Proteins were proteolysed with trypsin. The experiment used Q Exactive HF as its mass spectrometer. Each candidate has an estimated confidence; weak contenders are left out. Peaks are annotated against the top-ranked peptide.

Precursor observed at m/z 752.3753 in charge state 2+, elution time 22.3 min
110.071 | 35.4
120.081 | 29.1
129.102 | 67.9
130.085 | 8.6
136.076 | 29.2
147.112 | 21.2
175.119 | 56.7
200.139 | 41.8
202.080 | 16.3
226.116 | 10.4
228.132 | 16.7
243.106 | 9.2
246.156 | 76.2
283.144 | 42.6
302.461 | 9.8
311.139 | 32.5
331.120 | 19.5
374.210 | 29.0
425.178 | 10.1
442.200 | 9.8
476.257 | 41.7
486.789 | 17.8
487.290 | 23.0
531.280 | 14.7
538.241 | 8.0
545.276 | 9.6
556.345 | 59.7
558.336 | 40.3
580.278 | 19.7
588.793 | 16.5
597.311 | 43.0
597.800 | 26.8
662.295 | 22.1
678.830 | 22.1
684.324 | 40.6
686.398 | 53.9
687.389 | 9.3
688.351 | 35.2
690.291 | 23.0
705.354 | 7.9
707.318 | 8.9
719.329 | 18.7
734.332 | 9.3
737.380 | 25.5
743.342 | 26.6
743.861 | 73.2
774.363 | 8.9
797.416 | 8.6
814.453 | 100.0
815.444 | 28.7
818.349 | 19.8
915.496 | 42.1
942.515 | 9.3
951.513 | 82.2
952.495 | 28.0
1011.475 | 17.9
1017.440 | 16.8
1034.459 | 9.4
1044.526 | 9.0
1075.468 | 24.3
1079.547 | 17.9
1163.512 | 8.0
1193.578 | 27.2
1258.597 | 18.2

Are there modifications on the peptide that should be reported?
Nope.

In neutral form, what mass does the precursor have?
The value is 1502.736 Da, the product of (m/z − 1.00728) and 2.

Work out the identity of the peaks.
- 175.119: y1 +R
- 246.156: y2 +A
- 374.210: y3 +Q
- 487.290: y4 +L
- 558.336: y5 +A
- 686.398: y6 +Q
- 814.453: y7 +Q
- 951.513: y8 +H
- 476.257: y8^2
- 597.311: y10^2 +NQ
- 678.830: y11^2 +Y
- 311.139: b2 +FY
- 425.178: b3 +N
- 690.291: b5 +QH
- 818.349: b6 +Q
- 1017.440: b8 +QA
- 1258.597: b10 +LQ
- 797.416: y7-NH3
- 588.793: y10-NH3^2
- 283.144: a2
- 743.861: parent-NH3^2
- 243.106: NQ internal
- 110.071: H immonium
- 120.081: F immonium
- 136.076: Y immonium

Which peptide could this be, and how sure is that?
FYNQHQQALQAR
Confidence: very high, 99%
Also possible: none found

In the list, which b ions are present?
b2, b3, b5, b6, b8 and b10.

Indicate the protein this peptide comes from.
DNA helicase (A0A7M7GE33), residues 997 to 1008.